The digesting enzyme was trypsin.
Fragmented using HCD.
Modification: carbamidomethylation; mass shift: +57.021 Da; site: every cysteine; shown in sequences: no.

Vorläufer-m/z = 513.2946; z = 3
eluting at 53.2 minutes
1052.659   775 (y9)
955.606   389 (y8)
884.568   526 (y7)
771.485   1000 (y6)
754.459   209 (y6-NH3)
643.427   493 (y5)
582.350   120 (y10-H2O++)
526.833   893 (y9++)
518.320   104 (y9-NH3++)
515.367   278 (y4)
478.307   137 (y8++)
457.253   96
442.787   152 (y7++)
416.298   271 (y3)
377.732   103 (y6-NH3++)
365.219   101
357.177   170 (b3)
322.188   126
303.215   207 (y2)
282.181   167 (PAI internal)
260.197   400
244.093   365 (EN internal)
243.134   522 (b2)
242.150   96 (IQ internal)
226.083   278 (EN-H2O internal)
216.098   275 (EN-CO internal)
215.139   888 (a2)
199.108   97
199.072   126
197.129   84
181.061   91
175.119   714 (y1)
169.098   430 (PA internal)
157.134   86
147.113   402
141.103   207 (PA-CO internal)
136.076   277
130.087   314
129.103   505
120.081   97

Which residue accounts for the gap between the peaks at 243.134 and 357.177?
With a residue mass of 114.043, asparagine (N) matches the gap of 114.043.

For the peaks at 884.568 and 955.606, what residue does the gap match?
The separation is 71.038, consistent with alanine (A) at residue mass 71.037.

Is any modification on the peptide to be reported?
No reportable modification.

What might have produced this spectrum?
1. LENEPAIQQVLKR, probability 99%

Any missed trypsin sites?
1 in total, after K12.

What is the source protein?
Peroxisomal acyl-coenzyme A oxidase 2 (ACOX2, Q99424), residues 562 to 574.

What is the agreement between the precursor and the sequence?
Taking 513.2947 as the calculated m/z, the error equals -0.3 ppm.